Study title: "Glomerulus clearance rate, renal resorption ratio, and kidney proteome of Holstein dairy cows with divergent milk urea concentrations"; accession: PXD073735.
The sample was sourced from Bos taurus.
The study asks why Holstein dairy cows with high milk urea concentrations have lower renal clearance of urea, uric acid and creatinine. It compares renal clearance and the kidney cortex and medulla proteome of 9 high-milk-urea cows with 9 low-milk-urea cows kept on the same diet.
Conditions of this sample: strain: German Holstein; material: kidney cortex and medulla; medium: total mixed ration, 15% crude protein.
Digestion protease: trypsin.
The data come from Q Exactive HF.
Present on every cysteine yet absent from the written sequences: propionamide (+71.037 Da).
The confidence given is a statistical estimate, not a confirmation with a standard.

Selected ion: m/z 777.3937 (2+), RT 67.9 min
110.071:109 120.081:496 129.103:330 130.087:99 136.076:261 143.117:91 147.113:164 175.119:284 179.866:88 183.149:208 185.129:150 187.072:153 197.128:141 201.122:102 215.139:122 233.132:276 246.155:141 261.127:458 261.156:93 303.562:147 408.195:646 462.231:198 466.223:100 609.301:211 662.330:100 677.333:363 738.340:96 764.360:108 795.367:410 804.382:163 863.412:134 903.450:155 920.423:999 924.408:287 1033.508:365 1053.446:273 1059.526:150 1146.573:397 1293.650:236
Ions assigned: y1 +R 175.119 | y6 677.333 | y8 +AD 863.412 | y9 +G 920.423 | y10 +L 1033.508 | y11 +L 1146.573 | y12 +F 1293.650 | b2 +M[Oxidation]L 261.127 | b3 +F 408.195 | b2-64 197.128 | a2 233.132 | int(AD) 187.072 | int(IT) 215.139 | imm. F 120.081
Ranking:
- M[Oxidation]LFLLGADGGCITR	99%
Mods: oxidation on M1 | Molecular formula: C67H112N18O20S2 | Matched intensity: 55% | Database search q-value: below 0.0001 | Source protein: NADH-ubiquinone oxidoreductase 75 kDa subunit, mitochondrial (NDUFS1, P15690) | Residues: 544-557 | Taxon: Bos taurus
Probably mixed in: AFVHWYVGEGMEEGEFSEAR (3+), giving y2 246.155 | y4 462.231 | y5 609.301 | y6 738.340 | y7 795.367 | b6 804.382 | b7 903.450 | y8 924.408 | y9 1053.446